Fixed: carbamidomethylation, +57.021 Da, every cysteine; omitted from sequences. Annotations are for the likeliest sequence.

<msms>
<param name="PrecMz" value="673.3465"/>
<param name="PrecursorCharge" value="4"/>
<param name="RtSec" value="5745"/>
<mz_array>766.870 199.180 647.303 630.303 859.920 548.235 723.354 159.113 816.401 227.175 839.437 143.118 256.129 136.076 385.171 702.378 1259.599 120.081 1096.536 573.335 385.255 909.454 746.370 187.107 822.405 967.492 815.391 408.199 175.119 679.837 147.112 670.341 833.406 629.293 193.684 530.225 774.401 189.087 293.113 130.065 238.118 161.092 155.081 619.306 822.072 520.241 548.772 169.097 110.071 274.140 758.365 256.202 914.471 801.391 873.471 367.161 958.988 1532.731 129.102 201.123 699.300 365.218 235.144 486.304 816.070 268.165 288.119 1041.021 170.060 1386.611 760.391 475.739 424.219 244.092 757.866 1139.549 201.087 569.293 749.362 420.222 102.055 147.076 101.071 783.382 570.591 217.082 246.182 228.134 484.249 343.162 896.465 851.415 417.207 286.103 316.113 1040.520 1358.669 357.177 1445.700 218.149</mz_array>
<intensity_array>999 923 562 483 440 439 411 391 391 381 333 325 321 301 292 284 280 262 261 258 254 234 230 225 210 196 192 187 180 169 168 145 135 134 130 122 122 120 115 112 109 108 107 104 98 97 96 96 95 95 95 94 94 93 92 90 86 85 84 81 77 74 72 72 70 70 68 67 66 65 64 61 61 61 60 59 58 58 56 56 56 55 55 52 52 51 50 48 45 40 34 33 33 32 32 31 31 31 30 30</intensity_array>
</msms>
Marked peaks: y1+ 175.12; y3+ 385.26; y4+ 486.30; y5+ 573.34; y6+ 702.38; y7+ 839.44; y7++ 420.22; y8+ 967.49; y8++ 484.25; y9+ 1096.54; y9++ 548.77; y10+ 1259.60; y10++ 630.30; y11+ 1358.67; y11++ 679.84; y12+ 1445.70; y12++ 723.35; y13+ 1532.73; y13++ 766.87; y14++ 816.40; y15++ 859.92; y16++ 909.45; y17++ 958.99; y18++ 1040.52; y22+++ 822.07; b2+ 227.18; b7+ 774.40; b8+ 873.47; y4-NH3++ 235.14; y7-NH3+ 822.41; y8-NH3++ 475.74; y13-H2O++ 757.87; y15-NH3++ 851.42; a2+ 199.18; int. PG 155.08; int. VS-CO 159.11; int. ST-CO 161.09; int. VS-H2O 169.10; int. VS 187.11; int. ST 189.09; int. ES 217.08; int. PGT-H2O 238.12; int. PGT 256.13; int. LPG 268.17; int. SVS 274.14; int. GTE 288.12; int. EY 293.11; int. PGTE 385.17; int. VYEQ 520.24; int. PGTEY 548.24; int. PGTEYV 647.30; imm. Q 101.07; imm. E 102.06; imm. H 110.07; imm. Y 136.08; y13-H2O++ isotope 758.37; y18++ isotope 1041.02
Suggested sequence: LLPGTEYVVSVSSVYEQHESTPLR [almost certain, 99%]
Modified residues: none
Elemental formula: C120H188N30O40
Monoisotopic mass: 2689.3599 Da
Error: -1.1 ppm
Intensity explained: 74%
Cleavages seen: 18 of 23
Taxon: Homo sapiens
Observed mass: 2689.357 Da
Stretches of unproven order: P3-E6, P22-L23

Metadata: This one is from Homo sapiens. Fragmentation = HCD.